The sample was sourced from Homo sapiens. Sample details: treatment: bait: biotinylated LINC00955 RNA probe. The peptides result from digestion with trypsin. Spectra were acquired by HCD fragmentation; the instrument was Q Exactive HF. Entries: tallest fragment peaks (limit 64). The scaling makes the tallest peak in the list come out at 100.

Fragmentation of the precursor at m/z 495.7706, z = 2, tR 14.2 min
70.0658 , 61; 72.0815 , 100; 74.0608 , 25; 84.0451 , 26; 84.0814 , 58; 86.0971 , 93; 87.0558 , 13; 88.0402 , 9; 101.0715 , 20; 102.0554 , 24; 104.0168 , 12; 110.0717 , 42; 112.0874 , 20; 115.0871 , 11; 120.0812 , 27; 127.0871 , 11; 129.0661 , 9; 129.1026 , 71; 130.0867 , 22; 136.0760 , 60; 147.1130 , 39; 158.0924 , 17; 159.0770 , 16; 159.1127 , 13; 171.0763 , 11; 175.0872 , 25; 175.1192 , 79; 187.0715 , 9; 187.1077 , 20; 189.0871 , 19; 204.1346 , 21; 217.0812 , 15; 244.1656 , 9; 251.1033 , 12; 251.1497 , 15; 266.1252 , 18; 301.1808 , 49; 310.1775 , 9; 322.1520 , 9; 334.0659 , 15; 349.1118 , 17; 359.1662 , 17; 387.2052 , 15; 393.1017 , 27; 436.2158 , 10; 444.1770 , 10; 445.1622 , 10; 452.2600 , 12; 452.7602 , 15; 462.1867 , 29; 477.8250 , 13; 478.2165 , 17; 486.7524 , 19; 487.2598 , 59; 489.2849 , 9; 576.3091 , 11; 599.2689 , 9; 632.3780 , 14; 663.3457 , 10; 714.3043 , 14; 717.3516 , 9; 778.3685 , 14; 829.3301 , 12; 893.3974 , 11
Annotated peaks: 175.12 = y1 | 632.38 = y6 | 359.17 = b3 | 717.35 = b7 | 158.09 = y1-NH3 | 487.26 = p-NH3++ | 72.08 = imm(V) | 86.10 = imm(L/I) | 88.04 = imm(D) | 112.09 = imm(R-NH3)
Proposed peptide: RSDSAISVR (90%)
Modifications: none | Molecular formula: C39H71N15O15 | Monoisotopic mass: 989.5254 Da | Bonds covered: 3 of 8 | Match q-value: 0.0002 | Taxon: Homo sapiens | Precursor neutral mass: 989.527 Da | Residues the ladder does not order: R1-D3, S4-S7